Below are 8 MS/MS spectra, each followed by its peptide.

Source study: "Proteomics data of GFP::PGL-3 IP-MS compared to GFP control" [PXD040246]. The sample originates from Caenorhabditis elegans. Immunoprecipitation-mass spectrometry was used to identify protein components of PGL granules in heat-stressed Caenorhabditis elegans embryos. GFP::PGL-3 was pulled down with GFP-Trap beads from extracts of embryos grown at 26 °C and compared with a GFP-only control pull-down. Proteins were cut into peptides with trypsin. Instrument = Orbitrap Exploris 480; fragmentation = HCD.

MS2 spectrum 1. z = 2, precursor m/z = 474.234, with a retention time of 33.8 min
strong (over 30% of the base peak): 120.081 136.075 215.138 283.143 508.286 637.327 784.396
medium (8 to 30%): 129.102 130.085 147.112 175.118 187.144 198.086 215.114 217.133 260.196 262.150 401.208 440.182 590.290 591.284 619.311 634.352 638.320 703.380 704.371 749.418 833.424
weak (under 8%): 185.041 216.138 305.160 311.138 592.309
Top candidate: YFEYIGR
Estimated confidence: 90%
Taxon: Caenorhabditis elegans
What each peak is: immonium F = 120.081, immonium Y = 136.075, y1 = 175.118, y2-NH3 = 215.114, a2 = 283.143, b2 = 311.138, b3 = 440.182, y4 = 508.286, y5-H2O = 619.311, y5 = 637.327, y6 = 784.396

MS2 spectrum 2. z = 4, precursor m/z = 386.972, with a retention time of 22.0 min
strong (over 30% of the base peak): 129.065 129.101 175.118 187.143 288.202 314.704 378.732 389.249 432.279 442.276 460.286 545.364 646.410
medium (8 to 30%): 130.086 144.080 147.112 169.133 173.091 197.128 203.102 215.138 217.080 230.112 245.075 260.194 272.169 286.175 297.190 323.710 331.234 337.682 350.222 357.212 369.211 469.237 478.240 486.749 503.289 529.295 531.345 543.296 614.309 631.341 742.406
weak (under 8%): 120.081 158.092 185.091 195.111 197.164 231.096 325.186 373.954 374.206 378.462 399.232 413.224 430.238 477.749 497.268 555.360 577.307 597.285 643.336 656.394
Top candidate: KLDEQKTELATLR
Estimated confidence: 99%
Taxon: Caenorhabditis elegans
What each peak is: y1-NH3 = 158.092, y1 = 175.118, internal LAT = 286.175, y2 = 288.202, b3 = 357.212, y3 = 389.249, b7-H2O(2+) = 413.224, y4-H2O = 442.276, y4 = 460.286, b8-H2O(2+) = 477.749, b8-NH3(2+) = 478.240, b8(2+) = 486.749, b9(2+) = 543.296, y5-H2O = 555.360, b5-NH3 = 597.285, b5 = 614.309, y11-H2O(2+) = 643.336, b6 = 742.406

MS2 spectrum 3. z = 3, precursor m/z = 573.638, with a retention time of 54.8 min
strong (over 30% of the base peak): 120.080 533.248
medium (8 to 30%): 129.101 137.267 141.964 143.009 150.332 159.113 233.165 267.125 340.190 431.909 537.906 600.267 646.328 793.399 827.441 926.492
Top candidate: KVPELMEVFIPC(+57.02)TR
Estimated confidence: 90%
Taxon: Caenorhabditis elegans
What each peak is: immonium F = 120.080, y4(2+) = 267.125, y4 = 533.248, internal PELME = 600.267, y5 = 646.328, y6 = 793.399, b7 = 827.441, b8 = 926.492

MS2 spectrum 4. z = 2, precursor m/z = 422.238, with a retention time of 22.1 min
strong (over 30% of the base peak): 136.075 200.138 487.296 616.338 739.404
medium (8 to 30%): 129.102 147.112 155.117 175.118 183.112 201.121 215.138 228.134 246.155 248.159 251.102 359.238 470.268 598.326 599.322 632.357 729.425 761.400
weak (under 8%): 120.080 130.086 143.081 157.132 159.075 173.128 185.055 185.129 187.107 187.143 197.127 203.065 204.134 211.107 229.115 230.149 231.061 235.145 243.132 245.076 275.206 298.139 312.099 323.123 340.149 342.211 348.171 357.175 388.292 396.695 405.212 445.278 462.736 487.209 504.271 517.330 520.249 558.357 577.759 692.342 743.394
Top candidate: NLEQLAR
Estimated confidence: 98%
What each peak is: internal LA-CO = 157.132, y1 = 175.118, internal LA = 185.129, a2 = 200.138, b2-NH3 = 211.107, internal LE-CO = 215.138, b2 = 228.134, internal LE = 243.132, y2 = 246.155, b3-NH3 = 340.149, y3-NH3 = 342.211, b3 = 357.175, y3 = 359.238, y4-NH3 = 470.268, y4 = 487.296, y5 = 616.338, y6 = 729.425

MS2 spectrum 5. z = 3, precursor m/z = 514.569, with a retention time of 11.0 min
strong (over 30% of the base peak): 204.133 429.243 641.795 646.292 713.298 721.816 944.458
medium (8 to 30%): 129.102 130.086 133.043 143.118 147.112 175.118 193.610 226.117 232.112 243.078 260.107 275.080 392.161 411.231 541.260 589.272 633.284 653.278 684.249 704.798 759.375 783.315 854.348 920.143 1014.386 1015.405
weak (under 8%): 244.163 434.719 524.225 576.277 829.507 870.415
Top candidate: VC(+57.02)NSHGQLGC(+57.02)PQGK
Estimated confidence: 99%
Taxon: Caenorhabditis elegans
What each peak is: y1-H2O = 129.102, y1-NH3 = 130.086, immonium C(cam) = 133.043, y1 = 147.112, y2 = 204.133, internal PQ = 226.117, a2 = 232.112, b2 = 260.107, internal C(+57.02)N = 275.080, b7(2+) = 392.161, y4-H2O = 411.231, y4 = 429.243, y10(2+) = 541.260, y5 = 589.272, y12-NH3(2+) = 633.284, y12(2+) = 641.795, y6 = 646.292, y13-NH3(2+) = 713.298, y13(2+) = 721.816, y7 = 759.375, b7 = 783.315, y8-NH3 = 870.415, y9 = 944.458

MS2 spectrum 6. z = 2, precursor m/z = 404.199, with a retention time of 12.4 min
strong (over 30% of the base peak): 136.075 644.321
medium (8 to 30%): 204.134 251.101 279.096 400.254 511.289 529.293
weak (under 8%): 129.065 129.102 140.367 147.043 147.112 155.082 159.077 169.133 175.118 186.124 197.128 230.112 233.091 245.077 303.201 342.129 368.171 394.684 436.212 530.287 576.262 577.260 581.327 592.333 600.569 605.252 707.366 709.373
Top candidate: YDEPVGK
Estimated confidence: 99%
Taxon: Caenorhabditis elegans
What each peak is: y1-H2O = 129.102, immonium Y = 136.075, y1 = 147.112, internal PV-CO = 169.133, y2-H2O = 186.124, internal PV = 197.128, y2 = 204.134, internal DE = 245.077, a2 = 251.101, b2 = 279.096, y3 = 303.201, internal DEP = 342.129, y4 = 400.254, y5-H2O = 511.289, y5 = 529.293, y6 = 644.321

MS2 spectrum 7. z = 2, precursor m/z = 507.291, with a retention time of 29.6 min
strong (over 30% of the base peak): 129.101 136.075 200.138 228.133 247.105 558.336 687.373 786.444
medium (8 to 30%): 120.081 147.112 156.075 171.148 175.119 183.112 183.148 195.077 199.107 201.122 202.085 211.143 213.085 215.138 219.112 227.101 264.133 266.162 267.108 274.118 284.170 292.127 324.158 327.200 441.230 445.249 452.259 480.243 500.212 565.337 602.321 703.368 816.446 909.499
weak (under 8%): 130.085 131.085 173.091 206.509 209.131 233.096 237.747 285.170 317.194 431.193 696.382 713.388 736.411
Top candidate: NLVELQAAR
Estimated confidence: 99%
Taxon: Caenorhabditis elegans
What each peak is: y1 = 175.119, a2 = 200.138, b2 = 228.133, y3 = 317.194, b3 = 327.200, y4 = 445.249, y5 = 558.336, y6 = 687.373, y7 = 786.444

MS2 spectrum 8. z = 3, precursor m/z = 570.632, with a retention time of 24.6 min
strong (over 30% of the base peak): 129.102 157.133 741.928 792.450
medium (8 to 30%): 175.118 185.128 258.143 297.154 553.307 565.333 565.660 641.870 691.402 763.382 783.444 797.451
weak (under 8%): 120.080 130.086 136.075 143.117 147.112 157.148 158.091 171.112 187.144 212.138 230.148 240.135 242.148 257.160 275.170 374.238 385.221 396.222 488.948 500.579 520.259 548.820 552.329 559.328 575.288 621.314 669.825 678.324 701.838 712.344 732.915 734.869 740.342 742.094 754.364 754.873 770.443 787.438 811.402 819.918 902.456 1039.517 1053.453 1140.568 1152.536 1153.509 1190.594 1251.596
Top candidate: ALGLNTTHDNAEVVQK
Estimated confidence: 99%
Taxon: Caenorhabditis elegans
What each peak is: y1-H2O = 129.102, y1-NH3 = 130.086, y1 = 147.112, a2 = 157.133, b2 = 185.128, b3 = 242.148, y2-H2O = 257.160, y2-NH3 = 258.143, y2 = 275.170, y3 = 374.238, y9(2+) = 520.259, y11(2+) = 621.314, y12(2+) = 678.324, y13(2+) = 734.869, y14-NH3(2+) = 754.873, y14(2+) = 763.382, y7 = 787.438, y15-NH3(2+) = 811.402, y15(2+) = 819.918, y8 = 902.456, y9 = 1039.517, y10 = 1140.568